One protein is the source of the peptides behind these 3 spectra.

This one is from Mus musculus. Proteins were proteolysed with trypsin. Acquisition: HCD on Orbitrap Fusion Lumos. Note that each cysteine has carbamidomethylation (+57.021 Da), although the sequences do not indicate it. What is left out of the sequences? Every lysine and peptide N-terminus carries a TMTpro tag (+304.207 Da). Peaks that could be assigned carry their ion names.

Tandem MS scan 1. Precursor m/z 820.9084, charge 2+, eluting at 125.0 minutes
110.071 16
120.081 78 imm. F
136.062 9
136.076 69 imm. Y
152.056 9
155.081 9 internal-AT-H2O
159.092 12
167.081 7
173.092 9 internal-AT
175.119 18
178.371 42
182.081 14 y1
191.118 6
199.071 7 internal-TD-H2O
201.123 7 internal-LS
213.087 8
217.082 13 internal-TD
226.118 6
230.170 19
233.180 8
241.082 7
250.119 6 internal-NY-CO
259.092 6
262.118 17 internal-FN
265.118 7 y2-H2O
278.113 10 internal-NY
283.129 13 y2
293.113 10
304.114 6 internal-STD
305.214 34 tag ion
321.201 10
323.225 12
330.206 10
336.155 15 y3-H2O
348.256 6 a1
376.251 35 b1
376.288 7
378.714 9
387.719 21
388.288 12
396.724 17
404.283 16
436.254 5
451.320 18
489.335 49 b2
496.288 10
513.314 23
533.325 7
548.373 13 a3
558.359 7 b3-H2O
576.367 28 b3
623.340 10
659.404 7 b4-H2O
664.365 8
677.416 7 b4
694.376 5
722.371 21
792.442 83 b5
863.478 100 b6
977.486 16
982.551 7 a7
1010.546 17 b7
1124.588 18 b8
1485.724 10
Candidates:
- ALSTDAFNYATY (prob. 99%)

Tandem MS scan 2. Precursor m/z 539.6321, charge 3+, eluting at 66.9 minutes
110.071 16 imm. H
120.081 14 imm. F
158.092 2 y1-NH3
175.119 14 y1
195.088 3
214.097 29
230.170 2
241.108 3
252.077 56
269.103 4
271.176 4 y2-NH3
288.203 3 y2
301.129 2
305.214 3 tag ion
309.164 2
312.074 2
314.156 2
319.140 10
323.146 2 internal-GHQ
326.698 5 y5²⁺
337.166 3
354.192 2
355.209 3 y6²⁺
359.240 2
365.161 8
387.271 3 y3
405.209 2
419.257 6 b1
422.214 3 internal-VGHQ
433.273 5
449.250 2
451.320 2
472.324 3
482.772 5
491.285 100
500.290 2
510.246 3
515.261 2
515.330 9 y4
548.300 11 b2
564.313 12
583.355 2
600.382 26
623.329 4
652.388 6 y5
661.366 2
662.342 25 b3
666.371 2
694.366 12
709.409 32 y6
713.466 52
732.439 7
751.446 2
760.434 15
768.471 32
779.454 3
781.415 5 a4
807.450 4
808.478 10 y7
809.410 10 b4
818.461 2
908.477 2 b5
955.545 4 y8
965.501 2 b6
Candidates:
- NENFVGHQVLR (prob. 99%)

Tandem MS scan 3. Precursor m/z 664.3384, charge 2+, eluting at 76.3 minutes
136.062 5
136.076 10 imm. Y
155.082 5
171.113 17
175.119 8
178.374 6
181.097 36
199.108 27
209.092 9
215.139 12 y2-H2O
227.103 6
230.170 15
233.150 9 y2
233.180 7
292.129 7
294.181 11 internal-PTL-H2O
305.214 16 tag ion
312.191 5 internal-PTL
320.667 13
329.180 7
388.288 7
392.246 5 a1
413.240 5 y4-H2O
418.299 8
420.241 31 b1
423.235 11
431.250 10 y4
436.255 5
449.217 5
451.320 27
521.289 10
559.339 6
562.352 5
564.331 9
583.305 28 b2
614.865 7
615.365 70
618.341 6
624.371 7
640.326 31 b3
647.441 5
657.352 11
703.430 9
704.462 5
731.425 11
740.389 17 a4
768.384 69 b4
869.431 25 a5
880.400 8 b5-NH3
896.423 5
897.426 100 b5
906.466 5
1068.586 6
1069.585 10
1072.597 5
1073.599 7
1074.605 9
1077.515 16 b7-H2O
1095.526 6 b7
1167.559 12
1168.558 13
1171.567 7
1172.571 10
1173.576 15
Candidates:
- DYGQEPTLT (prob. 99%)

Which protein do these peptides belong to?
Carboxypeptidase A1 (Cpa1, Q7TPZ8).

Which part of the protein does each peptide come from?
NENFVGHQVLR (17-27), ALSTDAFNYATY (111-122), DYGQEPTLT (199-207).

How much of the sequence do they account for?
Covered residues: 32/419 (8%).